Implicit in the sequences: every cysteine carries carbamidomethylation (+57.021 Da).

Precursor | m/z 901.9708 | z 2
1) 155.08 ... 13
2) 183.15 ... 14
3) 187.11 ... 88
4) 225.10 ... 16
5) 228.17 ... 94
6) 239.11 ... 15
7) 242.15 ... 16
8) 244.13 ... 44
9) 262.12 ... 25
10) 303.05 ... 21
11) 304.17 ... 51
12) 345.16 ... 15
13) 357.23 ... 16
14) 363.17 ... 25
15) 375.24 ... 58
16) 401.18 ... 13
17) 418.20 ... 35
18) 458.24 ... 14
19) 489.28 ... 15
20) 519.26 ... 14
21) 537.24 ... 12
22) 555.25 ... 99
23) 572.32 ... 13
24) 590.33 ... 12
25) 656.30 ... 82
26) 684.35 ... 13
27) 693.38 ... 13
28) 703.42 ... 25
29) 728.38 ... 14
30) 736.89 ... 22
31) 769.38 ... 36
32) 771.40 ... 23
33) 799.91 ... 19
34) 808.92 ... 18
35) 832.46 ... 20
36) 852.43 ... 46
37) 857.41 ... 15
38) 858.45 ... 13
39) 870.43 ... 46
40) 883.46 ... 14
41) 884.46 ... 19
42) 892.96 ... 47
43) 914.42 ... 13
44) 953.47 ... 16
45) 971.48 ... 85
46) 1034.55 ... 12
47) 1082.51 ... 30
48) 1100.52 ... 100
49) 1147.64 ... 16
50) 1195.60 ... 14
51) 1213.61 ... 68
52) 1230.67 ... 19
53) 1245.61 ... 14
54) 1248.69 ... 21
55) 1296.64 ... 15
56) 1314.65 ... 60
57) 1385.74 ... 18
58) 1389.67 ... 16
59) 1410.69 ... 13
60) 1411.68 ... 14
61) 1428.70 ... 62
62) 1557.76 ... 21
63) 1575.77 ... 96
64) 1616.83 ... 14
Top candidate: VKFNTLETTLTHSSGPA
Match confidence: secure
PTMs: none; Chemical formula: C79H127N21O27; Precursor error: +3.3 ppm; Share of listed intensity explained: 85%; Backbone bonds with an ion: 15 of 16; Peptide ends: one end was not made by the enzyme
Peak labels:
- y2, 187.11
- y3, 244.13
- y6, 555.25
- y7, 656.30
- y8, 769.38
- y9, 870.43
- y10, 971.48
- y11, 1100.52
- y12, 1213.61
- y13, 1314.65
- y14, 1428.70
- y15, 1575.77
- y16^2, 852.43
- b2, 228.17
- b3, 375.24
- b4, 489.28
- b5, 590.33
- b6, 703.42
- b7, 832.46
- b9, 1034.55
- b10, 1147.64
- b11, 1248.69
- b12, 1385.74
- b12^2, 693.38
- b13^2, 736.89
- b15, 1616.83
- b15^2, 808.92
- y6-H2O, 537.24
- y10-H2O, 953.47
- y11-H2O, 1082.51
- y12-H2O, 1195.60
- y13-H2O, 1296.64
- y14-H2O, 1410.69
- y14-NH3, 1411.68
- y15-H2O, 1557.76
- b3-H2O, 357.23
- b5-H2O, 572.32
- b11-H2O, 1230.67
- b13-NH3^2, 728.38
- b14-H2O^2, 771.40
- b15-H2O^2, 799.91
- precursor-H2O^2, 892.96
- int(GP), 155.08
- int(HS), 225.10
- int(TH), 239.11
- int(FN), 262.12
- int(FNT-H2O), 345.16
- int(FNT), 363.17

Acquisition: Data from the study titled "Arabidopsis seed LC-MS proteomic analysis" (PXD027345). The sample under study is from Arabidopsis thaliana. Experimental condition: strain: Columbia-0; material: germinating seeds; genotype: wild type; extract: total protein, chloroform/methanol precipitation, tryptic digest. The digesting enzyme was trypsin. Instrument used: Q Exactive HF. Fragmentation used: HCD.